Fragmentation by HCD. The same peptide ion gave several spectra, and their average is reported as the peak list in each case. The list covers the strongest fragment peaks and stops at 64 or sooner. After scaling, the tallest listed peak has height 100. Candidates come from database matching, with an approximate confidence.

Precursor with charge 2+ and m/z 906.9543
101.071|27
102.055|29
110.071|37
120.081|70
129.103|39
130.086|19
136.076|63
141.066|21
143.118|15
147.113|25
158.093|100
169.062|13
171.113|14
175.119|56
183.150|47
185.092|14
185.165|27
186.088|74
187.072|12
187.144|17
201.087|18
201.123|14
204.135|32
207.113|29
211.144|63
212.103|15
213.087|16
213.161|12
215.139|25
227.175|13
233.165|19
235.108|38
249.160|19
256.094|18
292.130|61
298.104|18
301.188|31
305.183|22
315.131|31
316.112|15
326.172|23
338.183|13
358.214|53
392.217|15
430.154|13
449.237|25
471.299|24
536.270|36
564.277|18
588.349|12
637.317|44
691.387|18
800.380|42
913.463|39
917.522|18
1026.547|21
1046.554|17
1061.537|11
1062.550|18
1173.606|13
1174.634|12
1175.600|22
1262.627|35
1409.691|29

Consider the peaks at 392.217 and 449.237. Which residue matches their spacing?
A gap of 57.020 fits glycine (G), residue mass 57.021.

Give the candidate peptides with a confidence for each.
{"NAEDPLFILYTSGSTGK": "99%"}

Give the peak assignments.
imm. E (102.055), imm. F (120.081), y1-H2O (129.103), y1-NH3 (130.086), imm. Y (136.076), y1 (147.113), a2 (158.093), b2-NH3 (169.062), b2 (186.088), y2 (204.135), b3-NH3 (298.104), y3 (305.183), b3 (315.131), AED internal (316.112), DPL internal (326.172), PLF internal (358.214), y4 (392.217), b4 (430.154), y5 (449.237), PLFI internal (471.299), y6 (536.270), y7 (637.317), y8 (800.380), y9 (913.463), y10 (1026.547)

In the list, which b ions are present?
b2, b3 and b4.